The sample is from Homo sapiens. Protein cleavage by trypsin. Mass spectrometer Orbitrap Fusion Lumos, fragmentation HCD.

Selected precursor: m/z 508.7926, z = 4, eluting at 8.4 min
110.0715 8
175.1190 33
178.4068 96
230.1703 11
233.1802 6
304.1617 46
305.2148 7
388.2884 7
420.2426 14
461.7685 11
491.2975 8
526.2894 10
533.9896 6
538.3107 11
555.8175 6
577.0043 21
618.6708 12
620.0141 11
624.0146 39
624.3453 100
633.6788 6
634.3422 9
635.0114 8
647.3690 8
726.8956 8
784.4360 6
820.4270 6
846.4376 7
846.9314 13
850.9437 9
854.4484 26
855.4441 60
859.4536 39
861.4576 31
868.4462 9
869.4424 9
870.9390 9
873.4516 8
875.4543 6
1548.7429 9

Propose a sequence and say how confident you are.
{"(tmtpro)-DK(tmtpro)EEGK(tmtpro)EER": "99%"}

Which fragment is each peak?
mz,ion
304.1617,y(2)
175.1190,y(1)
577.0043,b(7)+++
420.2426,b(1)
620.0141,b(8)+++
461.7685,y(5)++
538.3107,y(8)+++
526.2894,y(6)++
491.2975,b(3)++
305.2148,cleaved tag
533.9896,b(6)+++
555.8175,b(4)++

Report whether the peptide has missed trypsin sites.
2, on the C-terminal side of K2 and K6.

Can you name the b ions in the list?
b1, b3, b4, b6, b7 and b8.

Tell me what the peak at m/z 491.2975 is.
m/z: 491.2975 | Ion: b(3)++ | Description: the first 3 residues (DKE), charge 2+

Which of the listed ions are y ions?
y1, y2, y5, y6 and y8.